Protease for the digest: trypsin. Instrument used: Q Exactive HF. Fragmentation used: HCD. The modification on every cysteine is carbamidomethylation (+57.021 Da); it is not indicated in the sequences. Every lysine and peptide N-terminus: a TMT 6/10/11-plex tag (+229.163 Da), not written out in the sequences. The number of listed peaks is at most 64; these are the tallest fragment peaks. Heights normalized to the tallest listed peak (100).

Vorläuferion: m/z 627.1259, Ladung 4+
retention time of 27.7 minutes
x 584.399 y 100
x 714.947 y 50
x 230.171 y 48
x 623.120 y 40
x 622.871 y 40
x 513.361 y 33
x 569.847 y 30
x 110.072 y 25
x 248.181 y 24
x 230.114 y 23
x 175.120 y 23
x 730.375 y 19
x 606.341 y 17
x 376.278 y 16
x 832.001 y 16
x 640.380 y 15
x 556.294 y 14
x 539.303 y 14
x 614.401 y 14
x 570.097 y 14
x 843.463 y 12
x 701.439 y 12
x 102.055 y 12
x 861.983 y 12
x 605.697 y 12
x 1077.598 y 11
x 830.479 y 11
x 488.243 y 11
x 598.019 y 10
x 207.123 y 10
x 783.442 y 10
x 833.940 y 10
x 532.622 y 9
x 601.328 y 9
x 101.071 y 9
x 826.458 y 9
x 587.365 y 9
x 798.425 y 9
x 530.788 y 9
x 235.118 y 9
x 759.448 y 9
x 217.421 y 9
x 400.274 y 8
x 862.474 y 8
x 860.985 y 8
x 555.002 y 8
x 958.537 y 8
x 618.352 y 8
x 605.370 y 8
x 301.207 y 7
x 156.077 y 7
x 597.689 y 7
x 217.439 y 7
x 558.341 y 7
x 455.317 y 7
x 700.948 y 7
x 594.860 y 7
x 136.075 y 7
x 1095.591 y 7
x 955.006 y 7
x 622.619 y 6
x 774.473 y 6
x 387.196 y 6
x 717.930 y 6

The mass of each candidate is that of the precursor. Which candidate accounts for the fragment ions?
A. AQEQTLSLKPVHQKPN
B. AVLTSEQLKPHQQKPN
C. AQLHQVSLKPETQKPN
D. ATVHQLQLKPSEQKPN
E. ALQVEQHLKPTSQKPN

B fits best. Matches (b and y ions) = 6 for A, 19 for B, 6 for C, 6 for D and 6 for E.

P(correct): 0.99
Annotation: 101.071: imm(Q); 102.055: imm(E); 110.072: imm(H); 230.114: y2; 230.171: whole tag; 301.207: b1; 400.274: b2; 513.361: b3; 530.788: y7-NH3++; 539.303: y7++; 555.002: b11+++; 587.365: y3; 597.689: b12+++; 598.019: b12+++ iso1; 614.401: b4; 622.619: parent-H2O++++; 622.871: parent-NH3++++; 623.120: parent-NH3++++ iso1; 640.380: b13+++; 701.439: b5; 714.947: b9++; 717.930: y8++; 759.448: b14+++; 774.473: y9++; 826.458: y5-NH3; 830.479: b6; 832.001: b11++; 958.537: b7; 1077.598: y7